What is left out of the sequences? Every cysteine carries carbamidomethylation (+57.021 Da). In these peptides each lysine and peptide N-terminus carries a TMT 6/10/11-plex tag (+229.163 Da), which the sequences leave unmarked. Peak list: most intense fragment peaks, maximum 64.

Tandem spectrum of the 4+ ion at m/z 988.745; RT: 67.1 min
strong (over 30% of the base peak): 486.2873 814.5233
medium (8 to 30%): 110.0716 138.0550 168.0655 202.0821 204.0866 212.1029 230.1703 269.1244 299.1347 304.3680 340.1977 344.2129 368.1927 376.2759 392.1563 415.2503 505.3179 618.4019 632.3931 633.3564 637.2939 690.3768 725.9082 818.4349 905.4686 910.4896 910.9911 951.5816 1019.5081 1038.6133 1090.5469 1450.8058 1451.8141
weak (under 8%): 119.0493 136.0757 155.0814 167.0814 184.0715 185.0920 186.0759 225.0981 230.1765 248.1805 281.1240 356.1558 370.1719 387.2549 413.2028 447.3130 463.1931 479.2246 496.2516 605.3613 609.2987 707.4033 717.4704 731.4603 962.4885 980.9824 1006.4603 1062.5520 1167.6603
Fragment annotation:
y1 376.2759
y2 505.3179
y3 618.4019
y4 717.4704
y5 814.5233
y6 951.5816
y7 1038.6133
y8 1167.6603
y11 1450.8058
y11 2+ 725.9082
y15 2+ 910.4896
b1 344.2129
b2 415.2503
b3 486.2873
b4 633.3564
b5 690.3768
b6 818.4349
b7 905.4686
b8 962.4885
b9 1019.5081
b10 1090.5469
a2 387.2549
a4 605.3613
a10 1062.5520
internal PG 155.0814
internal SP-H2O 167.0814
internal SN-H2O 184.0715
internal SP 185.0920
internal SN 202.0821
internal PN 212.1029
internal SH 225.0981
internal PGN 269.1244
internal NSP-H2O 281.1240
internal NSP 299.1347
internal NSPG 356.1558
internal PGNV 368.1927
internal PNSA 370.1719
internal PSVE 413.2028
internal PGNVQ 496.2516
internal PSVESH 637.2939
imm H 110.0716
whole tag 230.1703
y15 2+ iso1 910.9911
y11 iso1 1451.8141
Rank 1: NAAFGQSGGAGSDSNSPGNVQPNSAPSVESHPVLEK
Match probability: 99%
Modified residues: only the fixed ones
Elemental formula: C161[13C]8H265N47[15N]2O60
Theoretical neutral mass: 3950.9400 Da
Intensity explained: 80%
Bond coverage: 20 of 35
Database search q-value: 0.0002
Protein match: YTH domain-containing family protein 1 (YTHDF1, Q9BYJ9)
Stretches of unproven order: G11-Q21, P22-A25, P26-V28

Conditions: Sample origin: Homo sapiens. Conditions of this sample: run type: fraction series; material: cells; fraction: 4. The digestion used trypsin. Peptides were fragmented with HCD and the spectra were recorded on Q Exactive HF.